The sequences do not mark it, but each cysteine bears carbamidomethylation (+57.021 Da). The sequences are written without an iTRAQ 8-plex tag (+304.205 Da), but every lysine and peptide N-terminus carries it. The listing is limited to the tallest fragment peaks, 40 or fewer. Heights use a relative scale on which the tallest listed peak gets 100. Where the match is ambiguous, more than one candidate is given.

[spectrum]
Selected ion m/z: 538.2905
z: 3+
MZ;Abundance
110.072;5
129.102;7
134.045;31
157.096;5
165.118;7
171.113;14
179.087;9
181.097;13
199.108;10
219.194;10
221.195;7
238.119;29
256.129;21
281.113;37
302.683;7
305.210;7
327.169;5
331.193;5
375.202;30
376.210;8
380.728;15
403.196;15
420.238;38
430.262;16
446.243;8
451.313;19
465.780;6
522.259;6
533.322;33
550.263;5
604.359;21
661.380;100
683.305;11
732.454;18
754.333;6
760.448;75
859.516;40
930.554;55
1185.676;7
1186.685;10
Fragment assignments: y(1) +D (134.05) | y(2) +F (281.11) | y(6) (683.31) | y(7) +A (754.33) | b(1) +D (420.24) | b(2) +L (533.32) | b(3) +A (604.36) | b(4) +G (661.38) | b(5) +V (760.45) | b(6) +V (859.52) | b(7) +A (930.55) | b(10) +PTG (1185.68) | a(5) (732.45) | int GV-CO (129.10) | int GV (157.10) | int VA (171.11) | int PT-H2O (181.10) | int PT (199.11) | int PTG-H2O (238.12) | int PTG (256.13) | int PTGF (403.20) | int PTGFF (550.26) | intact tag (305.21) | b(10) M+1 (1186.69)
Assignment: DLAGVVAPTGFFD (near certain)
PTMs: only the fixed ones; Theoretical neutral mass: 1611.8451 Da; Cleavages seen: 10 of 12; Stretches of unproven order: P8-G10

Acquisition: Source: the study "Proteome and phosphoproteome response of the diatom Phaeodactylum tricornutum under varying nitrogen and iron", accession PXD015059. Species of origin: Phaeodactylum tricornutum. Experimental condition: material: cells. The enzyme used for digestion was trypsin. Instrument | LTQ Orbitrap Velos.